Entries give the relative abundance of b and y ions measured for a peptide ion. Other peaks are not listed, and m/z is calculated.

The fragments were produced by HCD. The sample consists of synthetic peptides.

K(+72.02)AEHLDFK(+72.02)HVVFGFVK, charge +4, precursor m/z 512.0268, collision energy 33
147.113  61.9 y1
197.128  11.0 y3^2
246.181  27.1 y2
269.635  15.5 b4^2
272.160  21.0 b2
383.690  9.0 b6^2
393.250  7.0 y3
401.203  13.5 b3
417.544  27.8 b9^3
450.271  20.3 y4
450.566  15.3 b10^3
466.771  13.2 y8^2
538.262  48.4 b4
548.968  11.0 y13^3
557.282  14.4 b8^2
566.829  15.5 y9^2
597.340  76.1 y5
615.661  10.4 y15^3
625.812  100.0 b9^2
640.364  14.4 y10^2
675.346  47.3 b10^2
696.408  72.9 y6
697.877  14.9 y11^2
724.880  25.2 b11^2
754.419  15.1 y12^2
766.373  16.1 b6
795.476  33.4 y7
798.414  10.6 b12^2
826.925  12.7 b13^2
913.441  23.3 b7
932.535  25.6 y8
1113.557  59.0 b8

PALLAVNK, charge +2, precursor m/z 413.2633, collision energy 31
147.113  35.2 y1
169.097  100.0 b2
216.134  0.8 y4^2
261.156  37.7 y2
282.181  31.5 b3
329.218  6.1 y6^2
360.224  14.6 y3
395.265  29.7 b4
431.261  31.3 y4
466.302  31.2 b5
544.345  30.2 y5
565.371  3.6 b6
657.429  59.2 y6
728.466  99.7 y7

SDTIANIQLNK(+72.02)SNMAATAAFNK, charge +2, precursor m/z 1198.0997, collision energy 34
147.113  35.4 y1
261.156  39.8 y2
304.114  100.0 b3
408.224  42.3 y3
479.261  45.5 y4
488.235  31.0 b5
550.298  27.3 y5
651.346  37.2 y6
715.362  61.1 b7
722.383  50.5 y7
793.420  36.6 y8
1038.504  31.6 y10

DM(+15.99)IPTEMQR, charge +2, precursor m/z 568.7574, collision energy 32
175.119  12.7 y1
263.070  84.1 b2
303.178  2.0 y2
376.154  5.7 b3
381.184  11.7 y6^2
434.218  6.1 y3
437.726  1.5 y7^2
473.206  0.2 b4
511.244  1.0 y8^2
563.261  1.8 y4
664.308  5.1 y5
703.297  0.6 b6
761.361  100.0 y6
874.445  15.7 y7

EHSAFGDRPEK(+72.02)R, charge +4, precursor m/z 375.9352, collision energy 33
175.119  14.3 y1
267.109  25.4 b2
301.169  5.8 y4^2
354.141  15.6 b3
375.235  20.7 y2
376.169  2.0 b10^3
379.219  27.2 y5^2
383.200  1.9 y9^3
425.178  9.1 b4
436.733  9.8 y6^2
465.244  100.0 y7^2
504.278  2.7 y3
538.778  11.3 y8^2
601.330  30.7 y4

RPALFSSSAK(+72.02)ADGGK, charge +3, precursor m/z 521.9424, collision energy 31
131.081  13.5 y3^2
147.113  63.6 y1
204.134  13.5 y2
254.161  11.0 b2
261.156  67.7 y3
293.179  15.3 b5^2
324.172  22.8 y6^2
325.198  28.8 b3
336.695  18.4 b6^2
359.690  14.1 y7^2
376.183  56.2 y4
403.206  10.5 y8^2
438.282  97.4 b4
447.220  100.0 y5
559.304  4.3 b10^2
585.351  59.1 b5
620.314  1.5 y12^2
647.336  88.9 y6
672.383  38.7 b6
709.357  5.5 b14^2
718.373  49.3 y7
759.415  21.8 b7
805.405  43.2 y8
846.447  11.1 b8
892.437  20.4 y9
917.484  13.6 b9
979.469  16.6 y10

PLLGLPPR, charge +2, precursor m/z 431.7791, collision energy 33
175.119  43.8 y1
211.144  49.8 b2
272.172  9.3 y2
369.224  36.5 y3
482.309  6.8 y4
539.330  49.3 y5
652.414  100.0 y6
765.498  32.3 y7

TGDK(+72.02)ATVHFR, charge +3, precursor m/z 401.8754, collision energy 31
159.076  87.2 b2
175.119  100.0 y1
230.127  20.4 y3^2
237.613  0.4 b4^2
274.103  3.8 b3
279.661  2.6 y4^2
322.187  21.2 y2
323.656  0.8 b6^2
330.185  6.8 y5^2
365.703  12.8 y6^2
441.719  0.9 b8^2
459.246  38.3 y3
465.761  20.9 y7^2
474.219  1.1 b4
523.275  18.8 y8^2
545.257  3.8 b5
551.786  20.4 y9^2
558.315  13.0 y4
646.304  3.4 b6
659.362  27.9 y5
730.399  30.2 y6
930.516  2.3 y7
1029.500  0.5 b9

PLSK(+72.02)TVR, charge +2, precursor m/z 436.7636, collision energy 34
175.119  22.0 y1
211.144  9.2 b2
274.187  2.6 y2
288.179  0.2 y4^2
298.176  2.0 b3
300.174  0.3 b5^2
331.695  1.0 y5^2
375.235  7.5 y3
388.237  0.5 y6^2
498.292  0.5 b4
575.351  9.5 y4
599.340  0.4 b5
662.383  100.0 y5
775.467  63.9 y6

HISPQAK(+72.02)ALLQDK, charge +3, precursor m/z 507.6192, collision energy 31
147.113  100.0 y1
218.121  5.9 b4^2
251.150  19.0 b2
252.145  7.2 y4^2
262.140  28.5 y2
282.150  3.5 b5^2
338.182  31.8 b3
390.198  20.9 y3
417.727  2.6 b7^2
453.246  13.1 b8^2
479.782  8.0 y8^2
503.282  38.4 y4
563.294  17.4 b5
592.338  9.7 y10^2
616.366  26.5 y5
687.404  59.2 y6
834.447  7.1 b7
887.520  13.2 y7
905.484  8.1 b8
958.557  6.0 y8

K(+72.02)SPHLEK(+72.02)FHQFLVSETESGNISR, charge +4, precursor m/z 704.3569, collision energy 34
175.119  13.0 y1
262.151  17.9 y2
288.155  6.4 b2
317.169  1.3 y6^2
375.235  10.8 y3
432.215  1.5 y8^2
459.570  5.5 b10^3
482.759  2.4 b7^2
489.278  15.9 y4
508.593  7.0 b11^3
522.267  3.8 b4
546.299  47.9 y5
556.293  1.2 b8^2
624.822  8.4 b9^2
633.331  100.0 y6
635.351  6.7 b5
646.328  1.4 y12^2
688.852  36.0 b10^2
762.374  93.1 y7
762.386  93.1 b11^2
764.394  7.7 b6
818.928  47.5 b12^2
863.422  23.4 y8
868.462  25.6 b13^2
911.978  6.2 b14^2
964.510  4.5 b7
976.499  5.4 b15^2
992.464  4.6 y9
1027.023  2.4 b16^2
1079.496  4.6 y10
1091.544  2.2 b17^2
1111.578  5.5 b8
1248.637  6.0 b9
1376.696  2.8 b10

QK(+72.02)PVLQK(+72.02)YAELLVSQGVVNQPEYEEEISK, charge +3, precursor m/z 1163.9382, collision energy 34
147.113  21.1 y1
329.182  80.9 b2
426.235  20.4 b3
483.785  65.2 b7^2
565.316  30.6 b8^2
600.835  30.5 b9^2
605.314  19.6 y5
638.387  32.6 b5
665.356  39.0 b10^2
766.446  30.7 b6
966.562  34.5 b7
1123.515  100.0 y9
1129.625  40.9 b8
1329.705  29.4 b10
1365.617  62.5 y11
1464.685  37.0 y12